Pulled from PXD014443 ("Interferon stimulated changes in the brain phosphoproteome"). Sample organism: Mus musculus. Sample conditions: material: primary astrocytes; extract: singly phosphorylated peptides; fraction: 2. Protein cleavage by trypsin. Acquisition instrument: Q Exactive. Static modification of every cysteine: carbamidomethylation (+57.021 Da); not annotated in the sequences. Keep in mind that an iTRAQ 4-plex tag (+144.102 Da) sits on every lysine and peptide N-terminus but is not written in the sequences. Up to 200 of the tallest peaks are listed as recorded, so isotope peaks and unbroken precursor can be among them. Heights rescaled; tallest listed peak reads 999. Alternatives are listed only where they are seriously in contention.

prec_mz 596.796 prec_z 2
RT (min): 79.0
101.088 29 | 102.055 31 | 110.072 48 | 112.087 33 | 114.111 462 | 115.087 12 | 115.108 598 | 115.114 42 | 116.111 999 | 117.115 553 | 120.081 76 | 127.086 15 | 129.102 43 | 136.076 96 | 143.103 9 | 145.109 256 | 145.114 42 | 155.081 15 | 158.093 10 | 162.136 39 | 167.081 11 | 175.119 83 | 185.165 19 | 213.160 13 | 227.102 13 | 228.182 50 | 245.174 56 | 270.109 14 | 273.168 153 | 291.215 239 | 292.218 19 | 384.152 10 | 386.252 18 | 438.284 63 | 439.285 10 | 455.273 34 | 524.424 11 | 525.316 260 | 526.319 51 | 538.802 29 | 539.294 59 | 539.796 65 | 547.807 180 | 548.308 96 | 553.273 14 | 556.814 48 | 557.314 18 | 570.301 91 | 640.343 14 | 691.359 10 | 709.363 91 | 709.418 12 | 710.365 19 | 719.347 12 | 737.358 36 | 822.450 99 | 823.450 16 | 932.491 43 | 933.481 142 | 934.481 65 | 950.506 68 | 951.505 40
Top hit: QLS[Phospho]DSFK
Certainty: confident, 99%
Modified residues: phosphorylation on S3
Theoretical neutral mass: 1191.5780 Da
Explained intensity: 77%
Bond coverage: 6 of 6
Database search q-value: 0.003
Organism: Mus musculus
Fragment ions: reporter = 114.111 | reporter = 115.108 | reporter = 115.114 | reporter = 116.111 | reporter = 117.115 | imm F = 120.081 | cleaved tag = 145.109 | a1 = 245.174 | b1 = 273.168 | y1 = 291.215 | y1 iso1 = 292.218 | b2 = 386.252 | y2 = 438.284 | y2 iso1 = 439.285 | b3-H3PO4 = 455.273 | y3 = 525.316 | y3 iso1 = 526.319 | parent-H3PO4++ = 547.807 | parent-H3PO4++ iso1 = 548.308 | b4-H3PO4 = 570.301 | y4 = 640.343 | y5-H3PO4 = 709.363 | y5-H3PO4 iso1 = 710.365 | y6-H3PO4 = 822.450 | y6-H3PO4 iso1 = 823.450